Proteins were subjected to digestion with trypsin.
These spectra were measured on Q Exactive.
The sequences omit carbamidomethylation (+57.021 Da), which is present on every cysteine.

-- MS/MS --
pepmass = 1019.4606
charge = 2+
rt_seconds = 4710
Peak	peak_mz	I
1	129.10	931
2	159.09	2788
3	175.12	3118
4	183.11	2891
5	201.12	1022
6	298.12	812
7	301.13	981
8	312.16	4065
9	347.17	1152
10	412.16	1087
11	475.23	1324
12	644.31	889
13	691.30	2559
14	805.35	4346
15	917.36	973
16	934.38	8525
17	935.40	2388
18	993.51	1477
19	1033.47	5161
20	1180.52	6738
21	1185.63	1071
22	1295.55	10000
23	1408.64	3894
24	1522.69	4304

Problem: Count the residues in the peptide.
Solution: It contains 17 residues.

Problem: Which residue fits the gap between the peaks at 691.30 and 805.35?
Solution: The gap amounts to 114.05; the matching residue is asparagine (N) at residue mass 114.04.

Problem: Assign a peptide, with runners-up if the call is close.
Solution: VTEWNLDFVENSEQGDR
Confidence in the match: very high, 99%

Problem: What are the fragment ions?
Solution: 175.12 is y1; 347.17 is y3; 475.23 is y4; 691.30 is y6; 805.35 is y7; 934.38 is y8; 1033.47 is y9; 1180.52 is y10; 1295.55 is y11; 1408.64 is y12; 1522.69 is y13; 201.12 is b2; 917.36 is y8-NH3; 183.11 is b2-H2O; 312.16 is b3-H2O; 301.13 is int. WN; 159.09 is immonium W